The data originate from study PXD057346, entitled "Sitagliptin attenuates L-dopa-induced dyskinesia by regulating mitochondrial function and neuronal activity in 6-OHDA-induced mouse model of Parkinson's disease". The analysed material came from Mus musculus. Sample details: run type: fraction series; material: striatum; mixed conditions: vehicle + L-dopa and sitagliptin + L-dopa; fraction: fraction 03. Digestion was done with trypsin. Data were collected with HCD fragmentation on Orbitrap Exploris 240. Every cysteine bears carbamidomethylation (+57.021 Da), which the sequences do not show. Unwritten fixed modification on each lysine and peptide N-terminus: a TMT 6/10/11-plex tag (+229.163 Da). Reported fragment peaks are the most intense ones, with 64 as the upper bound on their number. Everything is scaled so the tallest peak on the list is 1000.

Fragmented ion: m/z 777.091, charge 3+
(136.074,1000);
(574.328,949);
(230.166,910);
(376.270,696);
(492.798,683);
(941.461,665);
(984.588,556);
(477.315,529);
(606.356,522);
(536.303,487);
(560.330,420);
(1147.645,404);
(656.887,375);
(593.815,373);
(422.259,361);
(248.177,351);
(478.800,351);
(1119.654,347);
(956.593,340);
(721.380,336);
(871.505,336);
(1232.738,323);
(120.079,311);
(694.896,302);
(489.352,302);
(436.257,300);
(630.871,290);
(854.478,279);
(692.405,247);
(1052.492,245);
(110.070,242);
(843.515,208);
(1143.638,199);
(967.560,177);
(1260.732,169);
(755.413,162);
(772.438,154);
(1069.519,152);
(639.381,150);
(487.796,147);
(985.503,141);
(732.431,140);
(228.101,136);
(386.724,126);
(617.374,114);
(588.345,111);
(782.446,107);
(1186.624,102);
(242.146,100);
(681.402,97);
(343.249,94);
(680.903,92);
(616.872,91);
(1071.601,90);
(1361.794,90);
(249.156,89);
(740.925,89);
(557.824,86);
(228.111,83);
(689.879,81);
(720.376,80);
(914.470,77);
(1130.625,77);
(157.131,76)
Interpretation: ERSLGVLYLQYGDETK - 98%
Mods: only the fixed ones; Monoisotopic mass: 2328.2731 Da; Matched intensity: 65%; Bonds covered: 10 of 15; Order not fixed by the main ion series: E1-G5, Y11-G12
Annotated peaks: 136.074: Y immonium, 230.166: tag ion, 242.146: internal-LQ, 376.270: y1, 386.724: b5++, 436.257: b6++, 477.315: y2, 492.798: b7++, 574.328: b8++, 588.345: y3-H2O, 606.356: y3, 630.871: b9++, 694.896: b10++, 721.380: y4, 755.413: b5-NH3, 772.438: b5, 843.515: a6, 854.478: b6-NH3, 871.505: b6, 941.461: y6, 956.593: a7, 967.560: b7-NH3, 984.588: b7, 1052.492: y7-NH3, 1069.519: y7, 1119.654: a8, 1130.625: b8-NH3, 1147.645: b8, 1232.738: a9, 1260.732: b9